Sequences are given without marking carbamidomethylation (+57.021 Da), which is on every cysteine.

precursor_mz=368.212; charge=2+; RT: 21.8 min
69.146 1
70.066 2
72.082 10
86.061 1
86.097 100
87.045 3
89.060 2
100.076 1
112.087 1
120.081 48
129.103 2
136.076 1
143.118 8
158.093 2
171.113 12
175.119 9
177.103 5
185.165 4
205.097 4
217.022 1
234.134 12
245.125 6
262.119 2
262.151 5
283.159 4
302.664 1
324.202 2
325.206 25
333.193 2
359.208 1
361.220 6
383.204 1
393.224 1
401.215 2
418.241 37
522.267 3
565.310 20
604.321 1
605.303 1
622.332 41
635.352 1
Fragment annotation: 72.082 [imm V] | 86.097 [imm L/I] | 112.087 [imm R-NH3] | 120.081 [imm F] | 143.118 [a2] | 158.093 [y1-NH3] | 171.113 [b2] | 175.119 [y1] | 177.103 [int(GF-CO)] | 205.097 [int(GF)] | 245.125 [y2-NH3] | 262.119 [int(GFG)] | 262.151 [y2] | 283.159 [y5++] | 302.664 [y6-H2O++] | 359.208 [p-H2O++] | 361.220 [y3] | 401.215 [y4-NH3] | 418.241 [y4] | 565.310 [y5] | 604.321 [y6-H2O] | 605.303 [y6-NH3] | 622.332 [y6]
Suggested sequence: LGFGVSR (0.99)
Theoretical neutral mass: 734.4075 Da | Explained intensity: 83% | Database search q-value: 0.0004 | Protein's organism: Candidatus Nitrospira | Neutral mass: 734.409 Da

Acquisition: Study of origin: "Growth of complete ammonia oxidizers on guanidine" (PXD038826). The sample derives from Candidatus Nitrospira inopinata. The proteins had been digested by trypsin. Fragmentation by HCD; spectra measured on Q Exactive HF.